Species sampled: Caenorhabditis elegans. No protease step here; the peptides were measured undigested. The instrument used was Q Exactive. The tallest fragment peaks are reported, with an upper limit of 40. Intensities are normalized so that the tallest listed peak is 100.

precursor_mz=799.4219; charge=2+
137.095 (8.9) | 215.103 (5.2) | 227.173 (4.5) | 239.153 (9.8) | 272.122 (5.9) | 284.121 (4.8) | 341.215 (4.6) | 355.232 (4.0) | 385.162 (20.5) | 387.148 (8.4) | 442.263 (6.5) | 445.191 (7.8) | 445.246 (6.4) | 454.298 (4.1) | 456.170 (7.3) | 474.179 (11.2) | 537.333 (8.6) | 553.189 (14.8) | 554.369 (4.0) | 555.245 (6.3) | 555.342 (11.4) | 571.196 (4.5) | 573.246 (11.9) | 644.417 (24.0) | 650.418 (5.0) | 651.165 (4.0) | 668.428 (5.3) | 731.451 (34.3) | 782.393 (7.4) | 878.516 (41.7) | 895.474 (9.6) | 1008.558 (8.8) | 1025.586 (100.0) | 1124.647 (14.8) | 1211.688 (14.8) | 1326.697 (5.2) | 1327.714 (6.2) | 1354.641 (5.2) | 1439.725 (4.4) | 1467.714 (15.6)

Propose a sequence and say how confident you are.
GDVDSVFFSPFRII-(-0.98) - confident, 99%

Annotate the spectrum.
644.42: y5, 731.45: y6, 878.52: y7, 1025.59: y8, 1124.65: y9, 1211.69: y10, 1326.70: y11, 272.12: b3, 387.15: b4, 474.18: b5, 573.25: b6, 1354.64: b12, 1467.71: b13, 1008.56: y8-NH3, 456.17: b5-H2O, 1439.73: a13, 215.10: DV internal

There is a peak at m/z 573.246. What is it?
m/z 573.246 is identified as b6, representing the first 6 residues (GDVDSV), charge 1+.

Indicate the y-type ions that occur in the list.
y5, y6, y7, y8, y9, y10 and y11.